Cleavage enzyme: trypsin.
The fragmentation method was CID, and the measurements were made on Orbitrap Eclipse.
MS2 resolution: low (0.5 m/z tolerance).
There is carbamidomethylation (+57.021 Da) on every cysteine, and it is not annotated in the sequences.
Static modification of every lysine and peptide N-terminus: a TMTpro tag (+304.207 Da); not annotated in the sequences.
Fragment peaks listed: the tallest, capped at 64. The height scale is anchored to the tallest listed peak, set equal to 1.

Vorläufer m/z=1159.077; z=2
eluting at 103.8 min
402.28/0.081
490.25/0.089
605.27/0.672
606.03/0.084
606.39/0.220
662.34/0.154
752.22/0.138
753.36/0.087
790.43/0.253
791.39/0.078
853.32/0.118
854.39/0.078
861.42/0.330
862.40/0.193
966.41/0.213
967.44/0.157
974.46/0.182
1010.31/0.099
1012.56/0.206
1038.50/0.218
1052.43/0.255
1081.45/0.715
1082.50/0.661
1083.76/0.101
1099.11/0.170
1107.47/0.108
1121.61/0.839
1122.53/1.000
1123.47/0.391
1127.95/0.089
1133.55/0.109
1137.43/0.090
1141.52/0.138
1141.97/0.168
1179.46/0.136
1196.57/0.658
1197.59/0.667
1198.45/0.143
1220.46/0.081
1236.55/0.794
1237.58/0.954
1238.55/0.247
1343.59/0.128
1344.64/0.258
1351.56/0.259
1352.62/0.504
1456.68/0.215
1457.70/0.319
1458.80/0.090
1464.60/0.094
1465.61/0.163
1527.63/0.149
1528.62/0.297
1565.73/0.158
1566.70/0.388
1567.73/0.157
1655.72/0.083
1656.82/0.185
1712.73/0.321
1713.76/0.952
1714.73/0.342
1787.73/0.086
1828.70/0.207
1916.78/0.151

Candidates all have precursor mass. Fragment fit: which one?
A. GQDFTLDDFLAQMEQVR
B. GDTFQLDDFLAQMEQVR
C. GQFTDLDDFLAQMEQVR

Answer A: GQDFTLDDFLAQMEQVR. For the b and y ions, the match counts are 22 for A, 17 for B and 18 for C.

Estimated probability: 0.99
Peak assignments:
mz,ion
402.28,y3
662.34,y5
790.43,y6
861.42,y7
974.46,y8
1121.61,y9
1236.55,y10
1351.56,y11
1464.60,y12
1565.73,y13
1712.73,y14
490.25,b2
605.27,b3
752.22,b4
853.32,b5
966.41,b6
1081.45,b7
1196.57,b8
1343.59,b9
1456.68,b10
1527.63,b11
1655.72,b12
1179.46,b8-NH3
753.36,b4 13C
791.39,y6 13C
854.39,b5 13C
862.40,y7 13C
967.44,b6 13C